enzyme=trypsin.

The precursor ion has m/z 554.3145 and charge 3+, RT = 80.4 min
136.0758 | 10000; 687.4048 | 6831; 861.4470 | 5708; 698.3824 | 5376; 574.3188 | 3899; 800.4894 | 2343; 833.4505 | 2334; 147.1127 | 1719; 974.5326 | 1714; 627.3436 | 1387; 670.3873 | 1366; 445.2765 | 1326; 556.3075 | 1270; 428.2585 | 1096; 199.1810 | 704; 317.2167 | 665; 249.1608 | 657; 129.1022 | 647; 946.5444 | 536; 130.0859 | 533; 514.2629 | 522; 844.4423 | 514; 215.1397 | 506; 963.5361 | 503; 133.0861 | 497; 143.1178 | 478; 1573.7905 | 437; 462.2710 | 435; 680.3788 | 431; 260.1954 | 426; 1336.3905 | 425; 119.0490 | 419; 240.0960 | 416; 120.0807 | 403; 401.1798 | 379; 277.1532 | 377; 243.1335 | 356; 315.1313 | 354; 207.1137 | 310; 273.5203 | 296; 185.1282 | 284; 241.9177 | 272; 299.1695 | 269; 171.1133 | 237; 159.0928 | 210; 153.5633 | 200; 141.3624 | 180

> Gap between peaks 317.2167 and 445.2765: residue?
The spacing of 128.0598 matches glutamine (Q), whose residue mass is 128.0586.

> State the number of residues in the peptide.
Peptide length = 14 residues.

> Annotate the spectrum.
* 136.0758 = Imm-Y
* 687.4048 = y(6)
* 861.4470 = b(7)
* 698.3824 = b(6)
* 574.3188 = y(5)
* 800.4894 = y(7)
* 833.4505 = a(7)
* 147.1127 = y(1)
* 974.5326 = b(8)
* 627.3436 = b(5)
* 670.3873 = y(6)-NH3
* 445.2765 = y(4)
* 556.3075 = y(5)-H2O
* 428.2585 = y(4)-NH3
* 317.2167 = y(3)
* 249.1608 = int(YL-CO)
* 129.1022 = y(1)-H2O
* 946.5444 = a(8)
* 130.0859 = y(1)-NH3
* 514.2629 = b(4)
* 215.1397 = int(LE-CO)
* 963.5361 = y(8)
* 143.1178 = int(GI-CO)
* 680.3788 = b(6)-H2O
* 260.1954 = y(2)
* 401.1798 = b(3)
* 277.1532 = int(YL)
* 243.1335 = int(LE)
* 315.1313 = int(EQG)
* 185.1282 = int(LA)
* 299.1695 = int(QGI)
* 171.1133 = int(GI)

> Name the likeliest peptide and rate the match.
EDRLLAYLLEQGIK, 99%

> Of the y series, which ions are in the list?
y1, y2, y3, y4, y5, y6, y7 and y8.

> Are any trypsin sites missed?
Cleavage was missed after R3, for a total of 1.

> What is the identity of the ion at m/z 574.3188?
m/z 574.3188 is y(5): the last 5 residues (EQGIK), charge 1+.

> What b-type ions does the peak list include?
b3, b4, b5, b6, b7 and b8.